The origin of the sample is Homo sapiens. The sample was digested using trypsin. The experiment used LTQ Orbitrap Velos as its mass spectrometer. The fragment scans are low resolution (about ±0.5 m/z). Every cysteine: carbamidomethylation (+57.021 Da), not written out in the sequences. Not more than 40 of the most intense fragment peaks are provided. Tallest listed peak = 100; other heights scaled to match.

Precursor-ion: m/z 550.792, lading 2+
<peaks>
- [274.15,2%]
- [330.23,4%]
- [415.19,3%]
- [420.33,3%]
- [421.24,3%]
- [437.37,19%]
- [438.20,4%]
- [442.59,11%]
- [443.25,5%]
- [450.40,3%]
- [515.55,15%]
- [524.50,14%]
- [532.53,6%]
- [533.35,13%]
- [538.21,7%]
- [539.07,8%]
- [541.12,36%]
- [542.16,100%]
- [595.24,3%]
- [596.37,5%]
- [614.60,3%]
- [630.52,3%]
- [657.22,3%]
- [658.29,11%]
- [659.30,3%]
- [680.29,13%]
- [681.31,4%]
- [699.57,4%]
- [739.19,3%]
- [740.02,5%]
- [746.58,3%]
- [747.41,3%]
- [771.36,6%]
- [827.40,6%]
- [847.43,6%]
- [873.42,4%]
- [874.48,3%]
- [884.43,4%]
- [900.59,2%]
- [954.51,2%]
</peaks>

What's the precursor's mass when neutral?
1099.569 Da, from (m/z − 1.00728) × 2.

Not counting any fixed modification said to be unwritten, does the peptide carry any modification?
No reportable modification.

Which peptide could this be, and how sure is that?
SELITHICK (98%)

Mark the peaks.
415.19: a4, 420.33: y3, 442.59: y7 2+, 443.25: b4, 542.16: prec-H2O 2+, 658.29: y5, 659.30: y5 isotope, 681.31: b6, 771.36: y6, 884.43: y7, 954.51: b8

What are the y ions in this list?
y3, y5, y6 and y7.

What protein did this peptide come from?
Interferon-induced GTP-binding protein Mx1 (MX1, P20591), residues 329 to 337.